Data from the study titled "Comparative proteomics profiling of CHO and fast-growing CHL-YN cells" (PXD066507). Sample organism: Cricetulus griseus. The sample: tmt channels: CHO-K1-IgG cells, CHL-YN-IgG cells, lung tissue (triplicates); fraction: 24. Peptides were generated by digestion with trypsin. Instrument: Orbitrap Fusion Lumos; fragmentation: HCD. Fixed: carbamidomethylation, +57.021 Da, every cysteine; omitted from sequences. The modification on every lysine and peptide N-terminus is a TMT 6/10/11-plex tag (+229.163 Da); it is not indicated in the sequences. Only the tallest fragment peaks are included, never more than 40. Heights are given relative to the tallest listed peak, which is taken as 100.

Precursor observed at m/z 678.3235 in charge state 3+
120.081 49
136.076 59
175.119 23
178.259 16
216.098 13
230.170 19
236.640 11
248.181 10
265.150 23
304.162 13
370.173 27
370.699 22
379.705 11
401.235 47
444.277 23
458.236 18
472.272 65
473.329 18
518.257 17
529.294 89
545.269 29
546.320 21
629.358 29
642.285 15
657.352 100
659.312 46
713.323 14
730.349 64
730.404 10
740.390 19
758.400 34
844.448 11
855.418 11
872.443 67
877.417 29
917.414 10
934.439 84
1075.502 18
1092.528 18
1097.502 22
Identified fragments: 120.081 = F immonium, 136.076 = Y immonium, 175.119 = y(1), 216.098 = internal TN, 230.170 = whole tag, 304.162 = y(2), 401.235 = b(2), 444.277 = a(3), 458.236 = y(4)-CH4SO, 472.272 = b(3), 529.294 = b(4), 545.269 = y(5)-CH4SO, 629.358 = a(5), 657.352 = b(5), 659.312 = y(6)-CH4SO, 730.349 = y(7)-CH4SO, 730.404 = a(6), 740.390 = b(6)-H2O, 758.400 = b(6), 844.448 = a(7), 855.418 = b(7)-NH3, 872.443 = b(7), 877.417 = y(8)-CH4SO, 934.439 = y(9)-CH4SO, 1075.502 = b(9)-NH3, 1092.528 = b(9), 1097.502 = y(10)-CH4SO
Candidates: {"GNAGQTNYGFANSAM(+15.99)ER": "90%"}
PTMs: oxidation on M15; Monoisotopic mass: 2031.9271 Da; Error: +10.6 ppm; Explained intensity: 82%; Backbone bonds with an ion: 9 of 16; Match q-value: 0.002; Observed mass: 2031.949 Da; Stretches of unproven order: G1-N2, Y8-G9, F10-M15